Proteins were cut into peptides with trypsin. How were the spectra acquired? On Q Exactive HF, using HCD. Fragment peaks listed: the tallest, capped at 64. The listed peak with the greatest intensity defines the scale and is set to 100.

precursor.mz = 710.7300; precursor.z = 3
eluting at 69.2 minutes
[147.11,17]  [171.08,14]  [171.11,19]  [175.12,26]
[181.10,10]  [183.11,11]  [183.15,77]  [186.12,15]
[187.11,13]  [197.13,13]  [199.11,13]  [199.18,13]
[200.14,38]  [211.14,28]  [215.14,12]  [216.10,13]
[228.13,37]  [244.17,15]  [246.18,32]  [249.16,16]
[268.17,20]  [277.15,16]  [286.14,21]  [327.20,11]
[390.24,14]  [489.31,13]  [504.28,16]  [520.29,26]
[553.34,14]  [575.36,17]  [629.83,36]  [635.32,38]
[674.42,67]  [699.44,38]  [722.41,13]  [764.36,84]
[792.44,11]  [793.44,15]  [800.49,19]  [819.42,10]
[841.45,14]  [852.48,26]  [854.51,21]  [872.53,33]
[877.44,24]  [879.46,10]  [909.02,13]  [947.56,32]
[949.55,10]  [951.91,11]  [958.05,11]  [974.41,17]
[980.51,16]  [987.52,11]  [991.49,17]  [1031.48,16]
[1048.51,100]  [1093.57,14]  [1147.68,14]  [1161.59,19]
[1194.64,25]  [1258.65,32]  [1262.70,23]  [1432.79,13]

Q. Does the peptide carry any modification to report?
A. No, nothing to report.

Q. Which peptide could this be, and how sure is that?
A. GKLYLVPTPIGNLEDMTLR
How sure: 0.90

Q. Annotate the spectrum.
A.
y9: 1048.51
y6: 764.36
b6: 674.42
y5: 635.32
y11^2: 629.83
b8: 872.53
y11: 1258.65
y4: 520.29
y1: 175.12
y7: 877.44
int(PIG): 268.17
y10: 1161.59
y8: 991.49
b5: 575.36
y9-NH3: 1031.48
b2: 186.12
int(LYL): 390.24

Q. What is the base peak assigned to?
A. Ion y9 is the peak at m/z 1048.51: the last 9 residues (GNLEDMTLR), charge 1+.

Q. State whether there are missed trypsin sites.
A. Total missed: 1 (after K2).

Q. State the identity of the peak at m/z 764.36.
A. m/z 764.36 is y6: the last 6 residues (EDMTLR), charge 1+.